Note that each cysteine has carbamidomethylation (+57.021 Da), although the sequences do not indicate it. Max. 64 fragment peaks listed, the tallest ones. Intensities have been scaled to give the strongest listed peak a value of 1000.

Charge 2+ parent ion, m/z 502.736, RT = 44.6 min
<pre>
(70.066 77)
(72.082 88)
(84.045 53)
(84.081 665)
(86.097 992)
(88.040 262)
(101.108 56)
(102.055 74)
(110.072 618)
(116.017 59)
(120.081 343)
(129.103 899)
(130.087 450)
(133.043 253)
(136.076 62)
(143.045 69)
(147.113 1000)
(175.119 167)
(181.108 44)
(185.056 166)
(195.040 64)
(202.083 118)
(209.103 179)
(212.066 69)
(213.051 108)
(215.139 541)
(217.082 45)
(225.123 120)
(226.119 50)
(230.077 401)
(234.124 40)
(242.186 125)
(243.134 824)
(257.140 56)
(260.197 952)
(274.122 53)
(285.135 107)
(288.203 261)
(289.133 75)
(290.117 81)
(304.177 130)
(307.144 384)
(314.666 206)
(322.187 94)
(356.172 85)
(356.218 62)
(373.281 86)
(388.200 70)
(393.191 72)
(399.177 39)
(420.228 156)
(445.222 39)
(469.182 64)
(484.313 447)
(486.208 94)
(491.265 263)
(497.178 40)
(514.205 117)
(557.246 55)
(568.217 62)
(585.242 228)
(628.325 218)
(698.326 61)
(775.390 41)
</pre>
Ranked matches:
* DNFHALCK (secure, 99%)
Modifications: only the fixed ones
Formula: C43H65N13O13S
Monoisotopic mass: 1003.4546 Da
Intensity explained: 66%
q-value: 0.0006
Peak labels: 84.081 -> imm. K-NH3; 86.097 -> imm. L/I; 88.040 -> a1; 101.108 -> imm. K; 110.072 -> imm. H; 120.081 -> imm. F; 129.103 -> y1-H2O; 130.087 -> y1-NH3; 133.043 -> imm. C(cam); 147.113 -> y1; 181.108 -> HA-CO internal; 202.083 -> a2; 209.103 -> HA internal; 212.066 -> b2-H2O; 213.051 -> b2-NH3; 230.077 -> b2; 257.140 -> FH-CO internal; 274.122 -> LC internal; 285.135 -> FH internal; 289.133 -> y2-H2O; 290.117 -> y2-NH3; 307.144 -> y2; 314.666 -> y5^2+; 322.187 -> HAL internal; 356.172 -> FHA internal; 388.200 -> y6^2+; 399.177 -> NFH internal; 420.228 -> y3; 445.222 -> y7^2+; 486.208 -> a4; 491.265 -> y4; 497.178 -> b4-NH3; 514.205 -> b4; 557.246 -> a5; 568.217 -> b5-NH3; 585.242 -> b5; 628.325 -> y5; 698.326 -> b6; 775.390 -> y6

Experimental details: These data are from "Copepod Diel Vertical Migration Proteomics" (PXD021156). Recorded for this sample: organism: Pleuromamma xiphias; material: whole body (single copepod); setting: open ocean, subtropical Atlantic, plankton tow. Peptides were generated by digestion with trypsin. Note that the data were acquired on Q Exactive with HCD fragmentation.